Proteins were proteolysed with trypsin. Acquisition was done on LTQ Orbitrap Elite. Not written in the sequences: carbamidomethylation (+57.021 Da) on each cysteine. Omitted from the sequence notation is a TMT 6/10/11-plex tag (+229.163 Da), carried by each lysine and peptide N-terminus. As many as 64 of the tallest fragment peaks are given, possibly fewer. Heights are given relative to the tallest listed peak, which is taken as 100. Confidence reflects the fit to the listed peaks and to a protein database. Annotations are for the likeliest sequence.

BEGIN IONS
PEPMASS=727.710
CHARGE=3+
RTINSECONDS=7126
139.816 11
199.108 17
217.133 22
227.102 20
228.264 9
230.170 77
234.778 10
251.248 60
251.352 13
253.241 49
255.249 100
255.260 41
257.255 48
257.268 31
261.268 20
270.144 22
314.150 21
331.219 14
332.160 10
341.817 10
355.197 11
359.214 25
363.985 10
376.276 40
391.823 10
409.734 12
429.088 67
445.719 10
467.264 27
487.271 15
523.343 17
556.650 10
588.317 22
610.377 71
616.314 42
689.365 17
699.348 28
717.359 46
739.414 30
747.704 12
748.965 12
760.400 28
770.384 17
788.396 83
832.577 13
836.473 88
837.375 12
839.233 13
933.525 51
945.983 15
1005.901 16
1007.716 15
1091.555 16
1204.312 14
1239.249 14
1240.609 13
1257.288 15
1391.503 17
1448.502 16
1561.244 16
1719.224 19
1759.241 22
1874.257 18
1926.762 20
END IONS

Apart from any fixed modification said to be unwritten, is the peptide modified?
No, none.

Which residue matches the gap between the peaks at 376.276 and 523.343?
A difference of 147.067 is observed; it matches phenylalanine (F), residue mass 147.068.

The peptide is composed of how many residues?
16 residues.

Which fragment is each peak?
| m/z | ion |
|---|---|
| 376.276 | y1 |
| 523.343 | y2 |
| 610.377 | y3 |
| 739.414 | y4 |
| 836.473 | y5 |
| 933.525 | y6 |
| 467.264 | y6^2+ |
| 359.214 | b1 |
| 487.271 | b3 |
| 616.314 | b4 |
| 717.359 | b5 |
| 788.396 | b6 |
| 409.734 | y5-H2O^2+ |
| 699.348 | b5-H2O |
| 770.384 | b6-H2O |
| 331.219 | a1 |
| 588.317 | a4 |
| 689.365 | a5 |
| 760.400 | a6 |
| 270.144 | internal TAP |
| 314.150 | internal PFS-H2O |
| 332.160 | internal PFS |
| 230.170 | cleaved tag |

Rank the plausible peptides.
EAGETAPFSEPPESFK
Match confidence: 0.99

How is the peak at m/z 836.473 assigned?
m/z 836.473 is labelled y5, which refers to the last 5 residues (PESFK), charge 1+.

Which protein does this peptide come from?
PROP1-like PPR domain-containing protein (A0A3Q2E421), residues 1387 to 1402.

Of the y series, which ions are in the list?
y1, y2, y3, y4, y5 and y6.

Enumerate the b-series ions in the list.
b1, b3, b4, b5 and b6.